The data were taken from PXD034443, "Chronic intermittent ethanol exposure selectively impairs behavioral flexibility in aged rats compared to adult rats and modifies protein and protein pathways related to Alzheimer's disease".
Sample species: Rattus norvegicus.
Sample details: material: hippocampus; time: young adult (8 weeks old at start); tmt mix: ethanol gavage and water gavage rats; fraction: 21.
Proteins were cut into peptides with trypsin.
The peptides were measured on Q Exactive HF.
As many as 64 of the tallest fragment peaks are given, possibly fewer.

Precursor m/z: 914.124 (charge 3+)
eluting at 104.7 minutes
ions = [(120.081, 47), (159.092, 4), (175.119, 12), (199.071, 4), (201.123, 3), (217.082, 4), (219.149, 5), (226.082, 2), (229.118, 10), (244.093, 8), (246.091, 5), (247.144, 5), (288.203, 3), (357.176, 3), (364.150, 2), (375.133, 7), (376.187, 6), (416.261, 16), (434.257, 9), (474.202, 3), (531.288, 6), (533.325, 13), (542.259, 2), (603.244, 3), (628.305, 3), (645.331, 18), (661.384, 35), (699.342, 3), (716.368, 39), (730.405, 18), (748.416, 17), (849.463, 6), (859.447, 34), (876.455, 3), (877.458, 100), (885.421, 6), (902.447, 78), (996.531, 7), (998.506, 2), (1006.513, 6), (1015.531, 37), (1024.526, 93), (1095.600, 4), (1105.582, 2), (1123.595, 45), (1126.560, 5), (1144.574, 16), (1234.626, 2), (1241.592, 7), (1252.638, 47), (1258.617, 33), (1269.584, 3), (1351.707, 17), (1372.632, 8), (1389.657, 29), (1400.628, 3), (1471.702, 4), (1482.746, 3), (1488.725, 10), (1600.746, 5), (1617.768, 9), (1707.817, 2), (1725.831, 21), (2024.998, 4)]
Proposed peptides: {"[TMTpro]-EVQSEFVEVMNEIWANDQIR": "almost certain, 99%"}
Modifications: a TMTpro tag on the N-terminus; Elemental formula: C114[13C]7H187N29[15N]2O39S; Explained intensity: 99%; Bond coverage: 19 of 19; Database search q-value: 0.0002
Peaks accounted for:
mz,ion
120.081,imm. F
159.092,imm. W
175.119,y1
199.071,SE-H2O internal
201.123,VE-CO internal
217.082,SE internal
219.149,FV-CO internal
226.082,NE-H2O internal
229.118,VE internal
244.093,NE internal
246.091,MN internal
247.144,FV internal
288.203,y2
357.176,NEI internal
364.150,SEF internal
375.133,MNE internal
376.187,EFV internal
416.261,y3
434.257,b1
474.202,EVMN internal
531.288,y4
533.325,b2
628.305,y5-NH3
645.331,y5
661.384,b3
699.342,y6-NH3
716.368,y6
730.405,b4-H2O
748.416,b4
849.463,a5
859.447,b5-H2O
877.458,b5
885.421,y7-NH3
902.447,y7
996.531,a6
998.506,y8-NH3
1006.513,b6-H2O
1015.531,y8
1024.526,b6
1095.600,a7
1105.582,b7-H2O
1123.595,b7
1126.560,y9-H2O
1144.574,y9
1234.626,b8-H2O
1241.592,y10-NH3
1252.638,b8
1258.617,y10
1351.707,b9
1372.632,y11-NH3
1389.657,y11
1471.702,y12-NH3
1482.746,b10
1488.725,y12
1600.746,y13-NH3
1617.768,y13
1707.817,b12-H2O
1725.831,b12
2024.998,b14